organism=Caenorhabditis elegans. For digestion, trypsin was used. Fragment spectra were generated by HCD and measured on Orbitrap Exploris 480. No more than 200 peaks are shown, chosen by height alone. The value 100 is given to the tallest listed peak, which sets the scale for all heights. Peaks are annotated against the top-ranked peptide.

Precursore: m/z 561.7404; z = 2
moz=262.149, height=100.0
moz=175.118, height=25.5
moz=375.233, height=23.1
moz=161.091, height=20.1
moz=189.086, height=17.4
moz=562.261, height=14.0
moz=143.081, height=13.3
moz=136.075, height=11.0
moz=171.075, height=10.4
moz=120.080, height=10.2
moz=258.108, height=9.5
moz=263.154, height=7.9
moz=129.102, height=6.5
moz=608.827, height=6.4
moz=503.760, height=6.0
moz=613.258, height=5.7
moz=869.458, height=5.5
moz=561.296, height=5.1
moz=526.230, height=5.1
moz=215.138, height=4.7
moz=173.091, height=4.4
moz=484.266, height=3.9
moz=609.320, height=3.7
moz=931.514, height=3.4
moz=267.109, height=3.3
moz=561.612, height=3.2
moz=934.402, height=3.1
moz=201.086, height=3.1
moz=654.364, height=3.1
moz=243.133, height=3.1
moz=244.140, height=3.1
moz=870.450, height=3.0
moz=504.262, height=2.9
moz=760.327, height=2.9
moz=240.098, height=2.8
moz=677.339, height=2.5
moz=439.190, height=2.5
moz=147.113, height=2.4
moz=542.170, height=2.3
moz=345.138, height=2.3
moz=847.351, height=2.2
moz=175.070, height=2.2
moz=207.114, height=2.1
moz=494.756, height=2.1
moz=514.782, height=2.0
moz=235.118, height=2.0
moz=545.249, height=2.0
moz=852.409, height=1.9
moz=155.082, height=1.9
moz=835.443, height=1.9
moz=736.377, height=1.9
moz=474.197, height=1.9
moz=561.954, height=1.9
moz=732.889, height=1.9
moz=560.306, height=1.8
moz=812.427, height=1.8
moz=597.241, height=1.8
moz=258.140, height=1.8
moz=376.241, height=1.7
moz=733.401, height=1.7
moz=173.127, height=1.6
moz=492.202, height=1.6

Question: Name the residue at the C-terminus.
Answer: Arginine (R)

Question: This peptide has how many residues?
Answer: 10 residues long.

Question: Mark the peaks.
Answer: y1 +R 175.118 | y2 +S 262.149 | y3 +L 375.233 | y4 +C[Trioxidation] 526.230 | y5 +S 613.258 | y6 +F 760.327 | y7 +S 847.351 | b2 +ST 189.086 | b6 597.241 | y2-18 244.140 | b2-18 171.075 | b3-18 258.108 | b4-18 345.138 | b5-18 492.202 | a2 161.091 | internal SS 175.070 | immonium F 120.080 | y2 13C 263.154

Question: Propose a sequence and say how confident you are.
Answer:
  STSSFSC[Trioxidation]LSR 0.90